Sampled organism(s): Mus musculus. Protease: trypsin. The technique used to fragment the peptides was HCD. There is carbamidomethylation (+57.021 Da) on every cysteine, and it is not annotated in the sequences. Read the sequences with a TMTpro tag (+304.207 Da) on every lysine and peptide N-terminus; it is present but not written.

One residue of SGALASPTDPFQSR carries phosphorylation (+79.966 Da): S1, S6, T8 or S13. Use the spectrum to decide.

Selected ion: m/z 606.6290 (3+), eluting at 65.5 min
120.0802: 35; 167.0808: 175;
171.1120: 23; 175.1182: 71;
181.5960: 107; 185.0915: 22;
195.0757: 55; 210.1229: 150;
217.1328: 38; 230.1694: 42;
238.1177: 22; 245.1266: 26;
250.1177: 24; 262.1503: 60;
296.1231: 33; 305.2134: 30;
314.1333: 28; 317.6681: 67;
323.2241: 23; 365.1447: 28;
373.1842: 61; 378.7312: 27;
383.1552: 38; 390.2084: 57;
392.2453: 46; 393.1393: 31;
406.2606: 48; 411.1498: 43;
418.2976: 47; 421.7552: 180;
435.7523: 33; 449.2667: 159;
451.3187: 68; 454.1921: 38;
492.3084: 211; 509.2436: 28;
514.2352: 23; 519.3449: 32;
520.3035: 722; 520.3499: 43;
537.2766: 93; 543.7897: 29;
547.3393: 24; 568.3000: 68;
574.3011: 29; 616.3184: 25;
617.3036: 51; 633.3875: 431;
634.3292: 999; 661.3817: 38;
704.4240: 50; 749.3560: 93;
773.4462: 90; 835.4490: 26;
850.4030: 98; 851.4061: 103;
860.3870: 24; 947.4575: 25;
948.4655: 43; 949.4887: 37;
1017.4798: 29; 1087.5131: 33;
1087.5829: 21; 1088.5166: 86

For y7 at 850.4030 and y8 at 947.4575, S6 gives a match and placement on T8 gives none. It is S6, and not S1, that fits b2 at 449.2667, b3 at 520.3035 and b4 at 633.3875. A fit to y5 at 634.3292, y6 at 749.3560 and y7 at 850.4030 is obtained with S6 and not with S13. It sits on S6: SGALAS[Phospho]PTDPFQSR.

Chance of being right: 0.99
Peak labels: 175.1182 is y1; 262.1503 is y2; 390.2084 is y3; 537.2766 is y4; 634.3292 is y5; 317.6681 is y5 2+; 749.3560 is y6; 850.4030 is y7; 947.4575 is y8; 392.2453 is b1; 449.2667 is b2; 520.3035 is b3; 633.3875 is b4; 704.4240 is b5; 245.1266 is y2-NH3; 373.1842 is y3-NH3; 616.3184 is y5-H2O; 617.3036 is y5-NH3; 1087.5131 is y10-H3PO4; 773.4462 is b6-H3PO4; 492.3084 is a3; 296.1231 is PTD-H2O internal; 314.1333 is PTD internal; 120.0802 is immonium F; 305.2134 is cleaved tag; 851.4061 is y7 isotope